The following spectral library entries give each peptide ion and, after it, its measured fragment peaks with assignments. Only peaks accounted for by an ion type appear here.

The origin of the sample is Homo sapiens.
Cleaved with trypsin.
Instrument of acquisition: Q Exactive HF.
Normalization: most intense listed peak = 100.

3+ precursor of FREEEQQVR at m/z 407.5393
  101.07   30% <immonium Q>
  102.06   58% <immonium E>
  112.09   4% <immonium R-17>
  120.08   100% <immonium F>
  157.11   7% <y(1)-18>
  158.09   8% <y(1)-17>
  175.12   54% <y(1)>
  257.16   4% <y(2)-17>
  274.19   43% <y(2)>
  281.63   6% <b(4)(2+)>
  287.15   23% <b(2)-17>
  304.18   17% <b(2)>
  337.15   4% <b(5)-18(2+)>
  346.15   5% <b(5)(2+)>
  384.23   5% <y(3)-18>
  385.22   16% <y(3)-17>
  402.25   56% <y(3)>
  405.22   6% <a(3)>
  415.19   3% <internal REE>
  433.22   14% <b(3)>
  513.28   29% <y(4)-17>
  528.76   5% <y(8)-17(2+)>
  530.30   23% <y(4)>
  534.27   14% <a(4)>
  537.27   4% <y(8)(2+)>
  544.25   8% <b(4)-18>
  562.26   42% <b(4)>
  663.31   9% <a(5)>
  673.29   5% <b(5)-18>
  691.30   25% <b(5)>
  819.36   6% <b(6)>
Est. probability: 99%

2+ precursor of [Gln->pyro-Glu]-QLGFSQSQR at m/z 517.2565
  84.04   5% <a(1)>
  86.10   29% <immonium L/I>
  101.07   5% <immonium Q>
  120.08   100% <immonium F>
  175.12   16% <y(1)>
  177.10   25% <internal GF-28>
  197.13   12% <a(2)>
  205.10   5% <internal GF>
  207.11   4% <b(2)-18>
  216.10   3% <internal SQ>
  225.12   10% <b(2)>
  235.11   4% <internal FS>
  292.13   3% <internal GFS>
  294.15   5% <y(5)-18(2+)>
  303.18   4% <y(2)>
  390.21   22% <y(3)>
  396.19   3% <y(7)-18(2+)>
  401.22   9% <a(4)>
  429.21   3% <b(4)>
  501.24   4% <y(4)-17>
  587.29   3% <y(5)-18>
  588.27   8% <y(5)-17>
  605.30   56% <y(5)>
  752.37   2% <y(6)>
  809.39   5% <y(7)>
Est. probability: 99%

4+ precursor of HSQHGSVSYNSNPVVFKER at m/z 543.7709
  175.12   19% <y(1)>
  245.61   9% <b(4)(2+)>
  274.12   15% <b(5)(2+)>
  304.16   11% <y(2)>
  308.63   9% <b(6)-18(2+)>
  317.64   26% <b(6)(2+)>
  367.17   11% <b(7)(2+)>
  401.68   25% <b(8)-18(2+)>
  410.69   25% <b(8)(2+)>
  432.26   12% <y(3)>
  437.76   28% <y(7)(2+)>
  483.21   18% <b(9)-18(2+)>
  492.22   14% <b(9)(2+)>
  549.24   39% <b(10)(2+)>
  579.33   44% <y(4)>
  583.75   35% <b(11)-18(2+)>
  592.76   29% <b(11)(2+)>
  640.77   20% <b(12)-18(2+)>
  641.27   21% <b(12)-17(2+)>
  649.78   31% <b(12)(2+)>
  678.40   100% <y(5)>
  733.34   10% <b(7)>
  777.46   19% <y(6)>
  802.36   9% <b(8)-18>
  874.52   55% <y(7)>
Est. probability: 99%

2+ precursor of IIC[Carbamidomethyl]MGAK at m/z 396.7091
  84.08   3% <immonium K-17>
  86.10   100% <immonium L/I>
  129.10   6% <y(1)-18>
  130.09   1% <y(1)-17>
  133.04   3% <immonium C(cam)>
  147.11   4% <y(1)>
  199.18   31% <a(2)>
  218.15   2% <y(2)>
  227.18   4% <b(2)>
  264.08   2% <internal C[Carbamidomethyl]M-28>
  274.12   2% <internal IC[Carbamidomethyl]>
  275.17   9% <y(3)>
  292.08   2% <internal C[Carbamidomethyl]M>
  349.10   8% <internal C[Carbamidomethyl]MG>
  406.21   7% <y(4)>
  420.14   4% <internal C[Carbamidomethyl]MGA>
  549.22   3% <y(5)-17>
  566.24   30% <y(5)>
  679.33   13% <y(6)>
Est. probability: 99%

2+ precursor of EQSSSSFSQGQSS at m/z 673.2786
  101.07   30% <immonium Q>
  102.06   16% <a(1)>
  106.05   29% <y(1)>
  120.08   29% <immonium F>
  175.07   42% <y(2)-18>
  186.09   55% <internal QG>
  193.08   100% <y(2)>
  198.09   11% <internal QS-18>
  216.10   38% <internal QS>
  235.11   9% <internal SF>
  240.10   81% <b(2)-18>
  241.08   12% <b(2)-17>
  258.11   33% <b(2)>
  273.12   30% <internal SQG>
  303.13   17% <y(3)-18>
  314.15   11% <internal QGQ>
  321.14   9% <y(3)>
  327.13   46% <b(3)-18>
  345.14   11% <b(3)>
  360.15   20% <y(4)-18>
  361.14   14% <y(4)-17>
  401.18   18% <internal SQGQ>
  414.16   22% <b(4)-18>
  488.21   18% <y(5)-18>
  501.20   10% <b(5)-18>
  506.22   8% <y(5)>
  575.24   8% <y(6)-18>
  576.23   8% <y(6)-17>
  588.23   10% <b(6)-18>
  593.25   14% <y(6)>
  606.24   9% <b(6)>
  722.31   9% <y(7)-18>
  735.29   10% <b(7)-18>
  753.31   8% <b(7)>
  822.33   7% <b(8)-18>
Est. probability: 99%

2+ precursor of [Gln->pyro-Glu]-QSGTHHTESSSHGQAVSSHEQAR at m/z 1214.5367
  175.12   16% <y(1)>
  246.16   4% <y(2)>
  374.21   15% <y(3)>
  466.21   10% <a(5)>
  476.19   3% <b(5)-18>
  494.20   19% <b(5)>
  503.26   9% <y(4)>
  603.26   13% <a(6)>
  631.26   25% <b(6)>
  640.32   9% <y(5)>
  727.35   9% <y(6)>
  732.31   13% <b(7)>
  814.38   29% <y(7)>
  843.34   6% <b(8)-18>
  861.35   18% <b(8)>
  913.45   12% <y(8)>
  930.37   3% <b(9)-18>
  948.38   7% <b(9)>
  958.93   7% <y(18)-18(2+)>
  967.94   34% <y(18)(2+)>
  984.48   13% <y(9)>
  1017.41   4% <b(10)-18>
  1027.47   3% <y(19)-18(2+)>
  1027.95   5% <y(19)-17(2+)>
  1036.47   12% <y(19)(2+)>
  1104.44   6% <b(11)-18>
  1112.55   7% <y(10)>
  1115.51   4% <y(21)(2+)>
  1122.44   5% <b(11)>
  1169.57   30% <y(11)>
  1205.54   100% <precursor-18(2+)>
  1241.50   6% <b(12)-18>
  1259.51   14% <b(12)>
  1306.63   17% <y(12)>
  1316.54   6% <b(13)>
  1393.65   10% <y(13)>
  1444.59   9% <b(14)>
  1480.69   11% <y(14)>
  1515.61   8% <b(15)>
  1567.73   25% <y(15)>
  1614.69   16% <b(16)>
  1683.71   4% <b(17)-18>
  1696.76   14% <y(16)>
  1797.81   27% <y(17)>
  1925.82   4% <b(19)>
  1934.88   13% <y(18)>
  2054.90   7% <y(19)-17>
  2253.95   5% <b(22)>
Est. probability: 99%